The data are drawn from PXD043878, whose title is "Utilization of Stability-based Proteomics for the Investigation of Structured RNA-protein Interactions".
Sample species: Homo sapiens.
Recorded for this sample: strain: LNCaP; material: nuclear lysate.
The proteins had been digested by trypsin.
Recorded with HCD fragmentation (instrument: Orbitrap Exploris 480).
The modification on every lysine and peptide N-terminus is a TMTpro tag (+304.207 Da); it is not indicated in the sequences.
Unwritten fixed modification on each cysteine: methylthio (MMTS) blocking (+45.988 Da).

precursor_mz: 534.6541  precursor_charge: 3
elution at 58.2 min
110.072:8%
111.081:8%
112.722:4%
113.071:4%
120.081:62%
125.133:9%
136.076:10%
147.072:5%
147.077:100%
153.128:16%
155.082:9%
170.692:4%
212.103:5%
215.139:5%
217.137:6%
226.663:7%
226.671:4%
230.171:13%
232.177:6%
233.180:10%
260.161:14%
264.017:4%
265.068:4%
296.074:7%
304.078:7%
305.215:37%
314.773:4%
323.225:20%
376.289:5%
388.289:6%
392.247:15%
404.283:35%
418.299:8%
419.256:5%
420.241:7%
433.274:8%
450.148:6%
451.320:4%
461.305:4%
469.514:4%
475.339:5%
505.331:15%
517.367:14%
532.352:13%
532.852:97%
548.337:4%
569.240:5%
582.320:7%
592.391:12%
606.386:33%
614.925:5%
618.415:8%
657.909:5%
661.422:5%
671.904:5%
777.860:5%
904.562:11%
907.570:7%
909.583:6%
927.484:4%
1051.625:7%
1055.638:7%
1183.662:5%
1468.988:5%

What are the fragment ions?
120.081  imm(F)
147.077  y1
260.161  y2
305.215  intact tag
376.289  a1
404.283  b1
475.339  b3 2+
517.367  b2
532.852  b4 2+
548.337  int. KD
606.386  b5 2+
661.422  int. IKD
671.904  b6 2+

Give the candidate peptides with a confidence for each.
{"VIKDFMIQ": "99%"}